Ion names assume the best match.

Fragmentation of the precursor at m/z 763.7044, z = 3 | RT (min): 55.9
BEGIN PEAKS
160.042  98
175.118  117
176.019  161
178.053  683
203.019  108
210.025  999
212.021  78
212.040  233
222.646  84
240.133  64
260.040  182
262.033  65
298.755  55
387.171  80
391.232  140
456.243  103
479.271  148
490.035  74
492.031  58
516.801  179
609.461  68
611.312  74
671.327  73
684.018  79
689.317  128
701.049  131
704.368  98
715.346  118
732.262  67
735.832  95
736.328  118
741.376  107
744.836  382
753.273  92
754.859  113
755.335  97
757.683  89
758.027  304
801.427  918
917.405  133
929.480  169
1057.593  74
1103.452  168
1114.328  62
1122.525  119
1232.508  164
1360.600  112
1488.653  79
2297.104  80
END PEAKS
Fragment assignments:
801.427: y7
744.836: b14++
758.027: parent-NH3+++
929.480: y8
1103.452: b11
1232.508: b12
917.405: b9
715.346: b7
736.328: b14-NH3++
175.118: y1
1360.600: b13
456.243: y8-H2O++
704.368: y6
735.832: b14-H2O++
757.683: parent-H2O+++
1488.653: b14
1057.593: y9
Candidates, best first:
1. ARNSGTQSDGEEKQPGLVMER - fairly high
Mods: none | Chemical formula: C91H153N31O36S | Theoretical neutral mass: 2288.0815 Da | Precursor error: +4.3 ppm | Matched intensity: 40% | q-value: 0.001 | Protein: LLGL scribble cell polarity complex component 2 (LLGL2, Q6P1M3) | Taxon: Homo sapiens | Precursor neutral mass: 2288.091 Da | Residues whose order the peaks leave open: A1-Q7, S8-D9, G10-E11, G16-E20

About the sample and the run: Species in the dataset: Homo sapiens and Mus musculus. enzyme=trypsin. Tandem mass spectra were obtained on Q Exactive.